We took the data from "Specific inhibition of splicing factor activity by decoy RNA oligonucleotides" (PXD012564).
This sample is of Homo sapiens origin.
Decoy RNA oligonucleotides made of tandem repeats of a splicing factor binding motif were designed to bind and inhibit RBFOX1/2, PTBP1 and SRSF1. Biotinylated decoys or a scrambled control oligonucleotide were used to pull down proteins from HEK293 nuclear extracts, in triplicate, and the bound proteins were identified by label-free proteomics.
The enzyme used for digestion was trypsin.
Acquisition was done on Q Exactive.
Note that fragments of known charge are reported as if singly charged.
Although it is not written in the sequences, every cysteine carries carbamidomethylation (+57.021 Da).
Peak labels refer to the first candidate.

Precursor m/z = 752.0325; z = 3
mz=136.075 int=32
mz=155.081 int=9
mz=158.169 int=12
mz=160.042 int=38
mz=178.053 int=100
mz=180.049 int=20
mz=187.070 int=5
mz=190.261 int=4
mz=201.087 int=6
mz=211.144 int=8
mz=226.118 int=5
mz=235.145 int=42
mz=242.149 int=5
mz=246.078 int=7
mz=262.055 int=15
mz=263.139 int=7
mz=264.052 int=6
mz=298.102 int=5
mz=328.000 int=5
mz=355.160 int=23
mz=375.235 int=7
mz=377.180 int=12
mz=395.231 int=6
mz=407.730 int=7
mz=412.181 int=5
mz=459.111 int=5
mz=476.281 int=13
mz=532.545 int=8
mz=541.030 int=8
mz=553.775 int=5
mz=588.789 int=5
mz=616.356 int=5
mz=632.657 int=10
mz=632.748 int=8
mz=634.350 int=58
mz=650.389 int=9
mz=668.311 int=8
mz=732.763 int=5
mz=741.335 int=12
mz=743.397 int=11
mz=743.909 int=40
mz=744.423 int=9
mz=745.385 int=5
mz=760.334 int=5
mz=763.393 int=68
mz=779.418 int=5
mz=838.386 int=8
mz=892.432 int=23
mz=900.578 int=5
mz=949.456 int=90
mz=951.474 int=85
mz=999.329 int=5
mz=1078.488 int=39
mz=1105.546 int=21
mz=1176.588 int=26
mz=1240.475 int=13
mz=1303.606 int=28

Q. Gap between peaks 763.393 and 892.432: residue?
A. The interval measures 129.039 and matches glutamate (E), residue mass 129.043.

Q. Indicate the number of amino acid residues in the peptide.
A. Number of residues: 22.

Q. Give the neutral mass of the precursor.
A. M = (m/z − 1.00728) × 3 = 2253.076 Da.

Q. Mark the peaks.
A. 375.235 -> y3; 476.281 -> y4; 634.350 -> y6; 763.393 -> y7; 892.432 -> y8; 949.456 -> y9; 1078.488 -> y10; 1303.606 -> y13; 211.144 -> b2; 650.389 -> b6; 779.418 -> b7; 951.474 -> b9; 1105.546 -> b11; 1176.588 -> b12; 745.385 -> y7-H2O; 155.081 -> int. PG; 187.070 -> int. EG; 201.087 -> int. AE; 226.118 -> int. PQ; 355.160 -> int. PGAE; 412.181 -> int. PGAEG

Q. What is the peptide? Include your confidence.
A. LPPQTLEGDPGAEGEEGTTTVR, 99%

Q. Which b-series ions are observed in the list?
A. b2, b6, b7, b9, b11 and b12.

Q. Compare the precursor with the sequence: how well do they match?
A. Computed m/z 752.0326, giving -0.2 ppm error.